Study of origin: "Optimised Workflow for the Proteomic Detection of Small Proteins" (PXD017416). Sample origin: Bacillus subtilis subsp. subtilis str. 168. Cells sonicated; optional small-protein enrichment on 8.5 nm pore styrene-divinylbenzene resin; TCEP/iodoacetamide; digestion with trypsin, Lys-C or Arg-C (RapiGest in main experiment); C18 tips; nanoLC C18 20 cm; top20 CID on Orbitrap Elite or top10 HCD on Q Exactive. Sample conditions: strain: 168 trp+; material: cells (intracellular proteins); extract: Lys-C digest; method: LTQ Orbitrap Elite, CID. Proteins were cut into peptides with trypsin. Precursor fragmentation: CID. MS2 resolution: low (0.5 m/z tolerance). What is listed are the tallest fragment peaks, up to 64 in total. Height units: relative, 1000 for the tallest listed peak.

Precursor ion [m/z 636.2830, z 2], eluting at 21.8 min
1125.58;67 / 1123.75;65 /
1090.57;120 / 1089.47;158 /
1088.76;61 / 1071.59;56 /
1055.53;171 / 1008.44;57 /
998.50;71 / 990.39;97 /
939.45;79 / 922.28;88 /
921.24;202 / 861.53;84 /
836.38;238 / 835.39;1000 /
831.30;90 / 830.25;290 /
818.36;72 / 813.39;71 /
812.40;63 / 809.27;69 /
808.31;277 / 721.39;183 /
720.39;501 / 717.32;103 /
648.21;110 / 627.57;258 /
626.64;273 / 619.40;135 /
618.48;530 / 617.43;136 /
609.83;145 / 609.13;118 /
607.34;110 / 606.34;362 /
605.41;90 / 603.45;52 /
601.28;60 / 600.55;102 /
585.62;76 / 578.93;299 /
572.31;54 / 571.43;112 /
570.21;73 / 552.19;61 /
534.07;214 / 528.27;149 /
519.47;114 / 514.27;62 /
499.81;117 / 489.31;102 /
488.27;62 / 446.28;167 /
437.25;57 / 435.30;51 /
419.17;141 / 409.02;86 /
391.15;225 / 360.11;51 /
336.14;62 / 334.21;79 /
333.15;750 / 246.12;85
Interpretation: ESGYDNC(+57.02)ISVK
Estimated probability: 99%
Elemental formula: C52H82N14O21S
Theoretical neutral mass: 1270.5500 Da
Intensity explained: 47%
Backbone bonds with an ion: 7 of 10
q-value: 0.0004
Protein match: D-3-phosphoglycerate dehydrogenase (serA, P35136)
Position in protein: 404-414
Species: Bacillus subtilis
Stretches of unproven order: E1-S2, S9-K11
Assigned peaks:
m/z 333.15: y_3 +SVK
m/z 446.28: y_4 +I
m/z 606.34: y_5 +C(+57.02)
m/z 720.39: y_6 +N
m/z 835.39: y_7 +D
m/z 998.50: y_8 +Y
m/z 499.81: y_8++
m/z 1055.53: y_9 +G
m/z 528.27: y_9++
m/z 437.25: b_4
m/z 552.19: b_5 +D
m/z 939.45: b_8 +NC(+57.02)I
m/z 818.36: y_7-NH3
m/z 419.17: b_4-H2O
m/z 648.21: b_6-H2O
m/z 808.31: b_7-H2O
m/z 1008.44: b_9-H2O
m/z 246.12: a_3 or y_2
m/z 607.34: y_5 isotope
m/z 721.39: y_6 isotope
m/z 836.38: y_7 isotope